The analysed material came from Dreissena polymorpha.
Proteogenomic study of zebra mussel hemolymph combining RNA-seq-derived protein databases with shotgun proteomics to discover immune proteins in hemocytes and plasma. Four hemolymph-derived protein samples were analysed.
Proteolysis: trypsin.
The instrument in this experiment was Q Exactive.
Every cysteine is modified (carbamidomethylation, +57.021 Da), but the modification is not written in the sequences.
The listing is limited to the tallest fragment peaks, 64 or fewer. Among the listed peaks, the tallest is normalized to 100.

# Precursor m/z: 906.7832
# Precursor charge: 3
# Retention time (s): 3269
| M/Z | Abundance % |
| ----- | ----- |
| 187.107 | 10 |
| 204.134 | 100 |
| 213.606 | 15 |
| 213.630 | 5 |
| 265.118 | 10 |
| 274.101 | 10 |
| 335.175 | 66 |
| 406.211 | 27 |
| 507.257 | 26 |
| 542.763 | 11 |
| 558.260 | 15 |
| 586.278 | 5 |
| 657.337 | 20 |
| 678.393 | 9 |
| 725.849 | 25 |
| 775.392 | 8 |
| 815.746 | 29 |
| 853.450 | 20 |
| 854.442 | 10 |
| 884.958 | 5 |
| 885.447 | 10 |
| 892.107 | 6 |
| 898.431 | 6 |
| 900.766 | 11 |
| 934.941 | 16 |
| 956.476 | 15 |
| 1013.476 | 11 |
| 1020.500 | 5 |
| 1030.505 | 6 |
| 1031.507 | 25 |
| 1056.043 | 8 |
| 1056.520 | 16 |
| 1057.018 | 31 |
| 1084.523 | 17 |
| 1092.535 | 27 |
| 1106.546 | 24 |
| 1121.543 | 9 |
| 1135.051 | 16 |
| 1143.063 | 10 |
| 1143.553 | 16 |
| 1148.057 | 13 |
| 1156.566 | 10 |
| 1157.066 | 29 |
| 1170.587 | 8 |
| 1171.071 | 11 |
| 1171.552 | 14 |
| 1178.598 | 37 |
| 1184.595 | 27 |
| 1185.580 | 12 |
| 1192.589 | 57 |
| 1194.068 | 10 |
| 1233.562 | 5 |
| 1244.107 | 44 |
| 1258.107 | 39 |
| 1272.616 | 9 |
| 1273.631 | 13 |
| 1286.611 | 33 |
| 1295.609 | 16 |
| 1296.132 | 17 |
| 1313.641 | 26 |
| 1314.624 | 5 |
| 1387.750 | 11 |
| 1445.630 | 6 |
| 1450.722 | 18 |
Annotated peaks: y2+ = 204.13, y3+ = 335.18, y4+ = 406.21, y5+ = 507.26, y14+ = 1387.75, y20++ = 1031.51, y24+++ = 815.75, b3+ = 274.10, b6+ = 558.26, b7+ = 657.34, b9+ = 853.45, b10+ = 1013.48, b11+ = 1084.52, b11++ = 542.76, b12+ = 1171.55, b12++ = 586.28, b15+ = 1445.63, b19++ = 934.94, b21++ = 1057.02, b22++ = 1106.55, b23++ = 1157.07, b24++ = 1192.59, b25++ = 1258.11, b26++ = 1286.61, y2-NH3+ = 187.11, y23-H2O++ = 1178.60, b23-H2O++ = 1148.06, a11+ = 1056.52, a12+ = 1143.55, p-H2O+++ = 900.77
Ranked matches:
  TGDAGRVPVCASCGGPIRGPFVTAMGK	firm, 99%
Mods: only the fixed ones; Elemental formula: C114H188N36O35S3; Monoisotopic mass: 2717.3200 Da; Precursor mass error: +2.9 ppm; Share of listed intensity explained: 63%; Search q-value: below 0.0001; Observed mass: 2717.328 Da
Likely also present: TYVHEDIYDEFVKR, charge 2, m/z 907.44; its peaks: b2+ = 265.12, y5+ = 678.39, y7+ = 956.48, y9+ = 1184.60, y10+ = 1313.64